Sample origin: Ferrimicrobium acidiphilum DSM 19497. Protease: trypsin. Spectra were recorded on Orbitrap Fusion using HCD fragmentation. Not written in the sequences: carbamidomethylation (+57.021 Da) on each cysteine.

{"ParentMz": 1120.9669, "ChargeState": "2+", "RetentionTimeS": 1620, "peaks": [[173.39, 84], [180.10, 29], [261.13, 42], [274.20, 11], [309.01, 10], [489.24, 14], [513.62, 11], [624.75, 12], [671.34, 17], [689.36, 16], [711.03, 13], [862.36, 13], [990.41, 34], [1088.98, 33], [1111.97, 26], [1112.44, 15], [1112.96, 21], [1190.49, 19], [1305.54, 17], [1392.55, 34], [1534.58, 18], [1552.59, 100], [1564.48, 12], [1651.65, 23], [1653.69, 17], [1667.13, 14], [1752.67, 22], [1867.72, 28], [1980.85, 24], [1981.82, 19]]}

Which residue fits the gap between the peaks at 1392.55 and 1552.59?
The observed gap, 160.04, agrees with the residue mass of cysteine (C) with carbamidomethylation, 160.03.

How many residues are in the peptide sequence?
It has 21 residues.

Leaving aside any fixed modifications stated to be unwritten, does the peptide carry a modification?
Yes, the following: oxidation on M2.

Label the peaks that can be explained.
y8 862.36 | y10 990.41 | y12 1190.49 | y14 1392.55 | y15 1552.59 | y16 1651.65 | y18 1867.72 | b2 261.13 | b4 489.24 | b6 689.36 | y15-H2O 1534.58 | b6-H2O 671.34 | prec-H2O++ 1111.97

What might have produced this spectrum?
LM[Oxidation]IDTVCSDAEGAHTSETSSN (very strong, 99%)

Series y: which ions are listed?
y8, y10, y12, y14, y15, y16 and y18.

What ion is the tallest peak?
m/z 1552.59: y15, the last 15 residues (CSDAEGAHTSETSSN), charge 1+.